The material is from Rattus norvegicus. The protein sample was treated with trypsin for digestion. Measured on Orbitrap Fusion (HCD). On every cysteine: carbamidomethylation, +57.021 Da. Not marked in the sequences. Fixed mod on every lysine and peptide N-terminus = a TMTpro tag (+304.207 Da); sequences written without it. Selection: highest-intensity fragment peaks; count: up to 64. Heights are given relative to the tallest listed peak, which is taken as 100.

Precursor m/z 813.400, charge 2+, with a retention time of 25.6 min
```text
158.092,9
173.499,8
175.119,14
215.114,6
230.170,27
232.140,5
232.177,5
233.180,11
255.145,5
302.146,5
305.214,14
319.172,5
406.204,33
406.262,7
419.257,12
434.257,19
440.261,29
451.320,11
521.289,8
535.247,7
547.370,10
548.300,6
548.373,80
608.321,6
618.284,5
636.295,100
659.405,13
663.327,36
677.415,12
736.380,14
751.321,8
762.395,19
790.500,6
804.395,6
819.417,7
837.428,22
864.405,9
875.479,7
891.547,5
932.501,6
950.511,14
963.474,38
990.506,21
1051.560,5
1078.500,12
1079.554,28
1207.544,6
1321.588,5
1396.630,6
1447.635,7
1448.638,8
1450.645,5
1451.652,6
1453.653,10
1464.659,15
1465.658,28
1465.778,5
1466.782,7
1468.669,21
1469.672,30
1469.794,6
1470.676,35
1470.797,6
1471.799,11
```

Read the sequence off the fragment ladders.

A precursor at m/z 813.400 with charge 2+ means a neutral mass of 1624.785 Da.

Beginning at water plus a proton (19.018), read the y ions from the C-terminus:
y1 175.119: +156.101 = R
y2 232.140: +57.021 = G
y3 319.172: +87.032 = S
y4 406.204: +87.032 = S
y5 535.247: +129.043 = E
y6 636.295: +101.048 = T
y7 751.321: +115.026 = D
y8 864.405: +113.084 = L/I
y9 963.474: +99.069 = V
y10 1078.500: +115.026 = D
y11 1207.544: +129.044 = E
Remaining mass between the last y ion and MH+: 418.25 = N with the terminal +304.21

Starting from a proton (1.007), the b series reads from the N-terminus:
b1 419.257: +418.250 = N with the terminal +304.21
b2 548.300: +129.043 = E
b3 663.327: +115.027 = D
b4 762.395: +99.068 = V
b5 875.479: +113.084 = L/I
b6 990.506: +115.027 = D

The match is the peptide NEDVLDTESSGR. Its calculated mass is 1624.786 Da. The steps do not tell L from I, so the letters chosen there are not shown by the ladders.

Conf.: 0.99
Matched peaks: 175.119 -> y1; 232.140 -> y2; 319.172 -> y3; 406.204 -> y4; 535.247 -> y5; 636.295 -> y6; 751.321 -> y7; 864.405 -> y8; 963.474 -> y9; 1078.500 -> y10; 1207.544 -> y11; 419.257 -> b1; 548.300 -> b2; 663.327 -> b3; 762.395 -> b4; 875.479 -> b5; 990.506 -> b6; 158.092 -> y1-NH3; 215.114 -> y2-NH3; 302.146 -> y3-NH3; 618.284 -> y6-H2O; 804.395 -> p-H2O++; 305.214 -> cleaved tag
Probable second peptide in the scan: ESSQTIEPK, charge 2, m/z 813.96; its peaks: 451.320 -> y1; 521.289 -> b2; 548.373 -> y2; 608.321 -> b3; 677.415 -> y3; 736.380 -> b4; 790.500 -> y4; 837.428 -> b5; 891.547 -> y5; 950.511 -> b6; 1079.554 -> b7